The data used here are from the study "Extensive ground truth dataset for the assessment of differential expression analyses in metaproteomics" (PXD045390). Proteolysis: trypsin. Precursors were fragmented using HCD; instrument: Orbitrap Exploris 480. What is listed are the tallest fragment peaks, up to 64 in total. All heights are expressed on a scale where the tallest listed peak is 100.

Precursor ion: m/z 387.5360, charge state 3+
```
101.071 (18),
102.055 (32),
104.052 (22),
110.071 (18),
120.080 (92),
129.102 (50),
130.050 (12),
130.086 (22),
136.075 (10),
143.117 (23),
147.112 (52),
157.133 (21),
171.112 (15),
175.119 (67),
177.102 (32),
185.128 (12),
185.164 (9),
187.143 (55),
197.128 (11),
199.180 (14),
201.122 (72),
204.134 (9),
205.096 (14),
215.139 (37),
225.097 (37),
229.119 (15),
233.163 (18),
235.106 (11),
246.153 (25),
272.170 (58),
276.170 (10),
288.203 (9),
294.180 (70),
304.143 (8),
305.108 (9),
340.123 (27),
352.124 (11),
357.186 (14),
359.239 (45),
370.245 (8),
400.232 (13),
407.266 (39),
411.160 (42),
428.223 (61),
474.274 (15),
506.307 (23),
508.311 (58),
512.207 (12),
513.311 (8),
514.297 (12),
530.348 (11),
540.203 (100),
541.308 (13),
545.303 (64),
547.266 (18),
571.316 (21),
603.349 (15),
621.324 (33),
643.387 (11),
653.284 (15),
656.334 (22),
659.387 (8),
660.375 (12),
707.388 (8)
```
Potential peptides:
1. SHDAEITLFK (99%)
Molecular formula: C52H81N13O17; Intensity explained: 40%; Bond coverage: 8 of 9; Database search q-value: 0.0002; Observed mass: 1159.586 Da
Marked peaks:
- 540.203: b5
- 120.080: immonium F
- 294.180: y2
- 508.311: y4
- 147.112: y1
- 129.102: y1-H2O
- 411.160: b4
- 407.266: y3
- 225.097: b2
- 102.055: immonium E
- 340.123: b3
- 130.086: y1-NH3
- 110.071: immonium H
- 653.284: b6
- 512.207: a5
- 276.170: y2-H2O
- 204.134: y3++